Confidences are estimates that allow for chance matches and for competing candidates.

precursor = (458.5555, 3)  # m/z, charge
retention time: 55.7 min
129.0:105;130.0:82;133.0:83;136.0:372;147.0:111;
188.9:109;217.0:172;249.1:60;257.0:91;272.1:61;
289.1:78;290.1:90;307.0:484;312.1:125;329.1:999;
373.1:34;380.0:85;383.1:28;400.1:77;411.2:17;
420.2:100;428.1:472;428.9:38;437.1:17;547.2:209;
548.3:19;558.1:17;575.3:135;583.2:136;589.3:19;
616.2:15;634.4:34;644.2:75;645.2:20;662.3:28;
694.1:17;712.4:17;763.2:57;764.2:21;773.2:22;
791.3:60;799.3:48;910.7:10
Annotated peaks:
- 147.0: y1 +K
- 307.0: y2 +C[Carbamidomethyl]
- 420.2: y3 +I
- 583.2: y4 +Y
- 799.3: y6 +SE
- 329.1: b3 +RGD
- 428.1: b4 +V
- 575.3: b5 +F
- 662.3: b6 +S
- 791.3: b7 +E
- 289.1: y2-H2O
- 290.1: y2-NH3
- 312.1: b3-NH3
- 644.2: b6-H2O
- 773.2: b7-H2O
- 547.2: a5
- 129.0: a1 or y1-H2O
- 136.0: immonium Y
Rank 1: RGDVFSEYIC[Carbamidomethyl]K [0.99]
Mods: carbamidomethylation on C10
Chemical formula: C60H92N16O19S
From protein: Milk fat globule EGF and factor V/VIII domain-containing b (mfge8b, A0A2R8QFX4)
Location: 91-101
Observed mass: 1372.645 Da
Residues the ladder does not order: R1-D3

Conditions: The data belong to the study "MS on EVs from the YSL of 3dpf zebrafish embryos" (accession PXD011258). The sample is from Danio rerio. The study characterises extracellular vesicles (exosomes) in zebrafish using CD63-pHluorin as a marker. EVs from cultured zebrafish fibroblasts were profiled first. Then EVs from dissociated 3 dpf embryos expressing CD63-pHluorin in the yolk syncytial layer were enriched by GFP-trap and compared with a background pull-down from non-expressing control embryos. Enzyme: trypsin. Setup: LTQ Orbitrap, HCD. Fragments were measured at unit resolution, so match them within 0.5 m/z.